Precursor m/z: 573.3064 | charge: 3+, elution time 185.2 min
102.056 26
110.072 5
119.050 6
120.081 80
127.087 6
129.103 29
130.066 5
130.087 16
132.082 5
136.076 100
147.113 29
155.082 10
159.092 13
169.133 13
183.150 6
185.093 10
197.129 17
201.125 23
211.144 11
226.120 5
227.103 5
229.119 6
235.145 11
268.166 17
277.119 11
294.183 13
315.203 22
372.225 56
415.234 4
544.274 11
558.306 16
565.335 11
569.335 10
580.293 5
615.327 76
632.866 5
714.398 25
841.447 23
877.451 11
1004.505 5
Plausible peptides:
#1 SPLPVAFEYVGWGPAK - near certain
Chemical formula: C84H120N18O21; Calculated mass: 1716.8875 Da; Mass error: +5.7 ppm; Cleavages seen: 9 of 15; Source protein: Cationic amino acid transporter 2 (SLC7A2, P52569); Residues: 323-338; Order not shown by the fragments: S1-P2, L3-A6, F7-E8, P14-A15
Marked peaks:
102.056	E immonium
120.081	F immonium
127.087	internal-GP-CO
129.103	y1-H2O
130.087	y1-NH3
136.076	Y immonium
147.113	y1
155.082	internal-GP
159.092	W immonium
169.133	internal-PV-CO
183.150	internal-PL-CO
185.093	b2
197.129	internal-PV
201.125	y2-NH3
211.144	internal-PL
226.120	internal-GPA
268.166	internal-PVA
277.119	internal-FE
315.203	y3
372.225	y4
415.234	internal-PVAF
544.274	internal-PVAFE
558.306	y5
565.335	b6
615.327	y6
714.398	y7
841.447	b8
877.451	y8
1004.505	b9

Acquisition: The material is from Homo sapiens. The sample: method: Q Exactive, LC-MS/MS. Digestion was done with trypsin. Tandem mass spectra were obtained by HCD.